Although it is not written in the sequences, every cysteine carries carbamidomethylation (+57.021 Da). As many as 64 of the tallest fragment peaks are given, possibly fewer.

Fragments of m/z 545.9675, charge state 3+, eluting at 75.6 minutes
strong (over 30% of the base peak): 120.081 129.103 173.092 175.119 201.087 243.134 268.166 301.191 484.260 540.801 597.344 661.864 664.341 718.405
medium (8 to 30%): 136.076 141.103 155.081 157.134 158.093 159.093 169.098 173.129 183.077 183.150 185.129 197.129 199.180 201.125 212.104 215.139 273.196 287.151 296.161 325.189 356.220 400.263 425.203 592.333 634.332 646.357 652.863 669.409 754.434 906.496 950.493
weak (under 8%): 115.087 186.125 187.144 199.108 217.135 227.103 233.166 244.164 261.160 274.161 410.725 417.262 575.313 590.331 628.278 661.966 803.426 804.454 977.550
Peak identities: 175.12: y1 +R, 664.34: y6, 410.73: y7(2+) +R, 484.26: y8(2+) +F, 540.80: y9(2+) +I, 597.34: y10(2+) +L, 661.86: y11(2+) +E, 718.41: y12(2+) +I, 201.09: b2 +EA, 158.09: y1-NH3, 950.49: y8-NH3, 652.86: y11-H2O(2+), 183.08: b2-H2O, 296.16: b3-H2O, 425.20: b4-H2O, 173.09: a2, 155.08: int PG, 157.13: int AI-CO, 185.13: int AI, 215.14: int IE-CO, 233.17: int IF-CO, 243.13: int IE, 261.16: int IF, 356.22: int IEL, 417.26: int IFR, 120.08: F immonium
Sequence: EAIELIFRPGFSTR, very high
PTMs: none; Chemical formula: C75H118N20O21; Monoisotopic mass: 1634.8780 Da; Precursor error: +1.6 ppm; Bond coverage: 8 of 13; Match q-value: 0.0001; Residues whose order the peaks leave open: E1-A2, P9-T13

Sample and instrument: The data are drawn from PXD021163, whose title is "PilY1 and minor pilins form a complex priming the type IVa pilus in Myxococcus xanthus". Biological source: Myxococcus xanthus DK 1622. Sample conditions: strain: DK1622 derivative. The protein sample was treated with trypsin for digestion. For these measurements the instrument was Q Exactive.